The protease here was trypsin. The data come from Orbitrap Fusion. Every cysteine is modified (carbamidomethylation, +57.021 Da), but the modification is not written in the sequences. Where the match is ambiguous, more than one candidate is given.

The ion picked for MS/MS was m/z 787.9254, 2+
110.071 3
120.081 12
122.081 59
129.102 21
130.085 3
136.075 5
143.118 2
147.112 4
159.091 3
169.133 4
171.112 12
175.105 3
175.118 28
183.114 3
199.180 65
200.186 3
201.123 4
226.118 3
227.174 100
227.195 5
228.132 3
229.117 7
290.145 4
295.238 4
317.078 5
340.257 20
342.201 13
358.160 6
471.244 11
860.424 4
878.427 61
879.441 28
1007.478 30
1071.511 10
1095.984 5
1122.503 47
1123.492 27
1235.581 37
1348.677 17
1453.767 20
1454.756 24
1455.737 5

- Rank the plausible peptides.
  ILILDEPTNYLDR
Confidence: almost certain, 98%

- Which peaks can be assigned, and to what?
  136.075 → imm(Y)
175.118 → y1
199.180 → a2
201.123 → internal-LD-CO
227.174 → b2
229.117 → internal-LD
290.145 → y2
340.257 → b3
342.201 → internal-ILD
358.160 → internal-LDE
471.244 → internal-ILDE
860.424 → y7-H2O
878.427 → y7
1007.478 → y8
1122.503 → y9
1235.581 → y10
1348.677 → y11

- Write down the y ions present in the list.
  y1, y2, y7, y8, y9, y10 and y11.

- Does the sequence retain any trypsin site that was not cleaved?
  No site was missed.

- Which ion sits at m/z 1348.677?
  The ion observed at m/z 1348.677 is y11. It represents the last 11 residues (ILDEPTNYLDR), charge 1+.